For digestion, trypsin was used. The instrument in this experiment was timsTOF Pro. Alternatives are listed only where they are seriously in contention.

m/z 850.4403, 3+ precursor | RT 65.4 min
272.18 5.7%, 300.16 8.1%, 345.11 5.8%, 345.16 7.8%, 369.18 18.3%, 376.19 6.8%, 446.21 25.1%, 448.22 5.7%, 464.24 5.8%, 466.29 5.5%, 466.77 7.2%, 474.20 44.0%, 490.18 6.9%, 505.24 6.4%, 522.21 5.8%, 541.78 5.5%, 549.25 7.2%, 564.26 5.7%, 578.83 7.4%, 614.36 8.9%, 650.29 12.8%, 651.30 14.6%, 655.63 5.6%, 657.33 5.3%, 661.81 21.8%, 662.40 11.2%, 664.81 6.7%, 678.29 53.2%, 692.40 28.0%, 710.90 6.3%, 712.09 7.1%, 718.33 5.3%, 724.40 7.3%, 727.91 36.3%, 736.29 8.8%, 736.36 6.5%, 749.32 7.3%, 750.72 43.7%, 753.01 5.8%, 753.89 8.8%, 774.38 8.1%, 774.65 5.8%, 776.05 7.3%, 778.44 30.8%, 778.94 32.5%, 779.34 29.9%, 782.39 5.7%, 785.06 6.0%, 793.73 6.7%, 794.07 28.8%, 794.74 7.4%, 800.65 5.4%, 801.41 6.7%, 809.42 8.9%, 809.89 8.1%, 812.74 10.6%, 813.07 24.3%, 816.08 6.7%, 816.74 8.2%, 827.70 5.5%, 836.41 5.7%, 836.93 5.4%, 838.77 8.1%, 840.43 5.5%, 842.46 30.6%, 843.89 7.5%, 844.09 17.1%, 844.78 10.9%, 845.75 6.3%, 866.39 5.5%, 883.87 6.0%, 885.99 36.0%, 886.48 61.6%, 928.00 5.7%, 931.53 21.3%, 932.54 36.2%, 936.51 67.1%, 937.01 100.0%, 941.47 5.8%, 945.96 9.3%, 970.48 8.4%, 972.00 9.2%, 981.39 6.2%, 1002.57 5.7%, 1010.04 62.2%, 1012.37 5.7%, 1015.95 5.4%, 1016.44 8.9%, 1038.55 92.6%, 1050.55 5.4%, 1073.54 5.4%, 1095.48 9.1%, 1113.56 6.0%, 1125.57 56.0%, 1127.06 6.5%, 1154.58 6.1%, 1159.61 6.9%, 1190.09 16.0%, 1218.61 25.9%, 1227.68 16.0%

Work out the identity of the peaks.
y6 at 662.40; y9 at 931.53; y10 at 1002.57; y12 at 1227.68; y13 2+ at 692.40; y14 2+ at 727.91; y15 2+ at 778.44; y16 2+ at 842.46; y17 2+ at 885.99; y18 2+ at 936.51; y19 2+ at 1010.04; y20 2+ at 1038.55; y21 2+ at 1125.57; y21 3+ at 750.72; y22 2+ at 1190.09; y22 3+ at 793.73; y23 2+ at 1218.61; y23 3+ at 812.74; b4 at 474.20; b6 at 678.29; b7 at 779.34; b10 at 1095.48; b12 2+ at 661.81; b14 2+ at 774.38; b15 2+ at 809.89; y18-NH3 2+ at 928.00; a4 at 446.21; y15 2+ isotope at 778.94; y23 3+ isotope at 813.07; y17 2+ isotope at 886.48; y18 2+ isotope at 937.01

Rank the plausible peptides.
LGEC[Propionamide]GFTSQTARPQAPATVGLAFR, confident